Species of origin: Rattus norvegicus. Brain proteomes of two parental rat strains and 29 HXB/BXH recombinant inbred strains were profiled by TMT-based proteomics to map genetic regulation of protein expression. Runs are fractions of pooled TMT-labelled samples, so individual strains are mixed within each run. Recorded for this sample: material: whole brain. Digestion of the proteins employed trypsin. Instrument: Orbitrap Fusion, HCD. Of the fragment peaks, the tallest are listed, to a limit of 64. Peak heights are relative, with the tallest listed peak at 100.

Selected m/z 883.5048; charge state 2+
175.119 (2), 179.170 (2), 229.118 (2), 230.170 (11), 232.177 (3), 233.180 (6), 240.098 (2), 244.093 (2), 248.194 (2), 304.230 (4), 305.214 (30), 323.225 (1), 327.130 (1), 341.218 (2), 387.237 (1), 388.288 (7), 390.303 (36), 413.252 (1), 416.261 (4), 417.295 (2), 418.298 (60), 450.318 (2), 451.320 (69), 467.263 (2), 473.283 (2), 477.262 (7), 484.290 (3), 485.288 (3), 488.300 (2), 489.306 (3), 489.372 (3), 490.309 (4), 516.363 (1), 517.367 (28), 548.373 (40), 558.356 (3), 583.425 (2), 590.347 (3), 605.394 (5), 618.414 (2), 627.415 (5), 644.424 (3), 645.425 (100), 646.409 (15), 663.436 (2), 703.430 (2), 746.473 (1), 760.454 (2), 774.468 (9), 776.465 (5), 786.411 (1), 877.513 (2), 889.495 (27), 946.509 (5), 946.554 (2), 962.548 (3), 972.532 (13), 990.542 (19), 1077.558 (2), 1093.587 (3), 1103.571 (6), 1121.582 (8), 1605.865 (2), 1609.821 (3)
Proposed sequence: (tmtpro)-IVEQDTMPPK(tmtpro), 0.99
Formula: C66[13C]14H134N14[15N]4O23S
Calculated monoisotopic mass: 1764.9941 Da
Share of listed intensity explained: 81%
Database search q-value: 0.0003
Precursor neutral mass: 1764.995 Da
Assigned peaks: 229.118 -> VE internal, 244.093 -> QD internal, 305.214 -> whole tag, 390.303 -> a1, 418.298 -> b1, 451.320 -> y1, 489.372 -> a2, 517.367 -> b2, 548.373 -> y2, 618.414 -> a3, 627.415 -> y3-H2O, 645.425 -> y3, 646.409 -> b3, 746.473 -> a4, 774.468 -> b4, 776.465 -> y4, 877.513 -> y5, 889.495 -> b5, 962.548 -> a6, 972.532 -> b6-H2O, 990.542 -> b6, 1093.587 -> a7, 1103.571 -> b7-H2O, 1121.582 -> b7
Looks chimeric with: (tmtpro)-GDIIGVEGNPGK(tmtpro), charge 2, m/z 882.51; its peaks: 477.262 -> b2, 590.347 -> b3, 605.394 -> y3, 703.430 -> b4, 760.454 -> b5